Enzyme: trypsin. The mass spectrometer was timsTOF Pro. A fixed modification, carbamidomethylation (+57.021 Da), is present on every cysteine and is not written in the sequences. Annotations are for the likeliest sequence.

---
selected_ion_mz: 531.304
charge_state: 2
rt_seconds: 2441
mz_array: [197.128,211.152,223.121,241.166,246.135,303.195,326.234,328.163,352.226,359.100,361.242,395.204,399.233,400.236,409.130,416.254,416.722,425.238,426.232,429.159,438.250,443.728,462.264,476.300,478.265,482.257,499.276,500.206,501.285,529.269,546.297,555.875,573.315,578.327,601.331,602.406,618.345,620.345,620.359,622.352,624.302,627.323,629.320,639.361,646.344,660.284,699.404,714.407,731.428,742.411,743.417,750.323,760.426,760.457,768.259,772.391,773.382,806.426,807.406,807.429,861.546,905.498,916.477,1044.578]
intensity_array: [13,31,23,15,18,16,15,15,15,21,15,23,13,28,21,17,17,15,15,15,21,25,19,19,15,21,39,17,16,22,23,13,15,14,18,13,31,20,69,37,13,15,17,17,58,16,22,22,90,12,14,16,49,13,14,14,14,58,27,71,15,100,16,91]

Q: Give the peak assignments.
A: 395.204 = y6-NH3^2+; 399.233 = y3-NH3; 416.254 = y3; 482.257 = b4-NH3; 499.276 = b4; 546.297 = y4-NH3; 618.345 = a5; 620.345 = y5; 629.320 = b5-NH3; 646.344 = b5; 742.411 = b6-NH3; 806.426 = y6; 905.498 = y7

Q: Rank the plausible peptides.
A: RVWGFLQR
Confidence: 0.99

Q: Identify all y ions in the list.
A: y3, y5, y6 and y7.

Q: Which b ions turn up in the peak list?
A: b4 and b5.

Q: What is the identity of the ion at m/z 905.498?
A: The annotation at m/z 905.498 is y7, which stands for the last 7 residues (VWGFLQR), charge 1+.

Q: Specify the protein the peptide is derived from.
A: Ectonucleotide pyrophosphatase/phosphodiesterase family member 2-like isoform X1 (LOC113119725, A0A6P6RIZ7, Carassius auratus), residues 704 to 711 (not unique: other genes encoding it, 9).